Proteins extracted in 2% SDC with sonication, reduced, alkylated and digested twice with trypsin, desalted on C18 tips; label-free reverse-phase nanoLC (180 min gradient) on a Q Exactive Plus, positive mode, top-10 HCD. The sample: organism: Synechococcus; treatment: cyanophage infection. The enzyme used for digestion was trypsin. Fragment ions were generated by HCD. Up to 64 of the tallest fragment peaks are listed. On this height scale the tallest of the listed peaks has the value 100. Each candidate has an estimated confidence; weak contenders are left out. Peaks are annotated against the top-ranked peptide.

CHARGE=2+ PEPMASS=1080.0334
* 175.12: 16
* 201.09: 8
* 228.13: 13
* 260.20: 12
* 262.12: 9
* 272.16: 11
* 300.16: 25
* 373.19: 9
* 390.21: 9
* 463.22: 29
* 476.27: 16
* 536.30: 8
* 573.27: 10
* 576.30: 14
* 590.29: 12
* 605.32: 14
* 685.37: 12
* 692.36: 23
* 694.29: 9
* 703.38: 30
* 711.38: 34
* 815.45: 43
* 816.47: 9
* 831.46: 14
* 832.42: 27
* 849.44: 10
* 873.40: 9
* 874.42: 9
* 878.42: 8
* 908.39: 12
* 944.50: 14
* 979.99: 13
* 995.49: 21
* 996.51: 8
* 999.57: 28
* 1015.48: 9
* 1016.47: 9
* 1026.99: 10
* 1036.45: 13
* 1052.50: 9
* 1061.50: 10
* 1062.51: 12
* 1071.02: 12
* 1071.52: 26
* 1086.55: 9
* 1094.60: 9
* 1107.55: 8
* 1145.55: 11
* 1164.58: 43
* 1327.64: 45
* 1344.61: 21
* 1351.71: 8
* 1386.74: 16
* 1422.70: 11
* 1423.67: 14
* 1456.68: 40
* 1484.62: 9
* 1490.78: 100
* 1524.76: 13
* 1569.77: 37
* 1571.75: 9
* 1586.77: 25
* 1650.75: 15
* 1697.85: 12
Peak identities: 201.09 -> b2, 260.20 -> y2, 262.12 -> internal-FN, 390.21 -> internal-FNK, 463.22 -> internal-LEYG, 476.27 -> y4, 573.27 -> b5-17, 590.29 -> b5, 605.32 -> y5, 685.37 -> b6-18, 703.38 -> b6, 815.45 -> y7, 832.42 -> b7, 849.44 -> y14^2+, 944.50 -> y8, 979.99 -> y16^2+, 995.49 -> b8, 1052.50 -> b9, 1071.02 -> parent-18^2+, 1071.52 -> parent-17^2+, 1107.55 -> y9, 1164.58 -> y10, 1327.64 -> y11, 1344.61 -> b11, 1456.68 -> y12, 1569.77 -> y13, 1697.85 -> y14
Candidate peptides:
1. AEFNKLEYGYEPIESELK (confidence 0.99)
Chemical formula: C99H147N21O33 | Theoretical neutral mass: 2158.0470 Da | Bond coverage: 12 of 17 | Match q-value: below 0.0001 | Residues whose order the peaks leave open: A1-E2, F3-N4, P12-I13, S15-E16, L17-K18